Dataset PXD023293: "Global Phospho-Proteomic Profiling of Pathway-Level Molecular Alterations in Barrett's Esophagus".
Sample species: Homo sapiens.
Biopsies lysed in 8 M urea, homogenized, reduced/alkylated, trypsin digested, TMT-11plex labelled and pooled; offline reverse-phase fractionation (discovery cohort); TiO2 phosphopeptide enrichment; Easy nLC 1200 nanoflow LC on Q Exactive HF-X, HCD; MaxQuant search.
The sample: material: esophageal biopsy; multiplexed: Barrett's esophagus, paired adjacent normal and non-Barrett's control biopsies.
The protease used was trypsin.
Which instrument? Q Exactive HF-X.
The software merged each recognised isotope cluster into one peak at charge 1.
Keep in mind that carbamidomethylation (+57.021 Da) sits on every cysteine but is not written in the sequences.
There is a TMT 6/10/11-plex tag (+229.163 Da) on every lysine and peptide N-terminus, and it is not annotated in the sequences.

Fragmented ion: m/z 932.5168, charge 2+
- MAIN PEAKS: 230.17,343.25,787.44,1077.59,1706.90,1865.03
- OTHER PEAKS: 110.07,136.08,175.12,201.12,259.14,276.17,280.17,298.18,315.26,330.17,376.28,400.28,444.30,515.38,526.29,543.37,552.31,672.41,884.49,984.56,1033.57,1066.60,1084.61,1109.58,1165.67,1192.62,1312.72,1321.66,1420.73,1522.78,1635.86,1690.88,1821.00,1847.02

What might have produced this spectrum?
- LTVEDPVTVEYITR (0.99)

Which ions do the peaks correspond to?
1077.59 → y9+
787.44 → b5+
230.17 → whole tag
343.25 → b1+
444.30 → b2+
315.26 → a1+
175.12 → y1+
552.31 → y4+
1066.60 → b8-H2O+
672.41 → b4+
543.37 → b3+
884.49 → b6+
1321.66 → y11+
1084.61 → b8+
1192.62 → y10+
259.14 → y2-NH3+
1165.67 → b9-H2O+
1420.73 → y12+
280.17 → int. PVT-H2O
136.08 → imm Y
1312.72 → b10+
515.38 → a3+
201.12 → int. TV
526.29 → int. PVTVE
298.18 → int. PVT
276.17 → y2+
330.17 → int. TVE